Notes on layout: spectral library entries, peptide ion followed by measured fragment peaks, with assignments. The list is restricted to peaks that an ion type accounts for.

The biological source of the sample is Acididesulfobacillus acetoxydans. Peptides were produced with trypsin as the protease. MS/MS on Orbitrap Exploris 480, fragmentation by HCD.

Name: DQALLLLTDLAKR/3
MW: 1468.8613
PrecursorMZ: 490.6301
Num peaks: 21
157.13 18 internal-AL-CO
175.12 24 y1
185.13 31 internal-AL
199.18 43 internal-LL-CO
226.09 18 b2-H2O
227.18 33 internal-LL
244.09 64 b2
244.17 79 y4++
298.21 22 internal-ALL
315.13 24 b3
352.21 15 y6++
408.75 41 y7++
465.30 42 y8++
521.84 33 y9++
578.38 26 y10++
602.36 33 y5
613.90 18 y11++
614.40 24 y11++ isotope
703.41 96 y6
816.50 100 y7
929.58 42 y8
Reliability: secure, 99%

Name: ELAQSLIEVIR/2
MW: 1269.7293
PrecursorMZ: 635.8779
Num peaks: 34
101.07 10 immonium Q
102.06 6 a1
157.13 4 internal-LA-CO
173.13 7 internal-SL-CO
175.12 14 y1
183.11 3 internal-SL-H2O
185.13 3 internal-LA
200.10 19 internal-AQ
201.13 6 internal-SL
215.14 50 a2
225.12 8 b2-H2O
243.14 28 b2
269.13 3 internal-AQS-H2O
271.18 2 y2-NH3
287.14 4 internal-AQS
288.21 8 y2
296.16 10 b3-H2O
313.19 8 internal-LAQ
314.17 4 b3
387.28 9 y3
424.22 4 b4-H2O
470.29 18 y8-H2O++
506.30 3 y9-NH3++
511.25 7 b5-H2O
516.32 29 y4
629.40 47 y5
742.49 32 y6
811.51 5 y7-H2O
829.52 100 y7
939.56 2 y8-H2O
940.56 11 y8-NH3
957.58 43 y8
1011.60 4 y9-NH3
1028.62 47 y9
Reliability: secure, 99%

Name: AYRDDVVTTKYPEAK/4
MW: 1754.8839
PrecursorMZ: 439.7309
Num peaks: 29
112.09 8 immonium R-NH3
129.10 100 y1-H2O
130.09 17 y1-NH3
136.08 26 immonium Y
147.11 17 y1
200.14 4 y2-H2O
201.13 6 y2-NH3
207.11 54 a2
218.15 33 y2
235.11 8 b2
298.14 5 internal-PEA
311.14 6 b5++
368.21 8 y6++
390.17 4 internal-YPE
409.73 7 y7-H2O++
418.73 22 y7++
444.25 38 y4
469.25 35 y8++
518.79 11 y9++
550.23 9 internal-YRDD
562.29 6 y14+++
589.30 4 y5-H2O
607.31 41 y5
621.27 81 b5
720.34 56 b6
735.41 19 y6
819.42 5 y7-NH3
836.46 12 y7
937.51 7 y8
Reliability: secure, 99%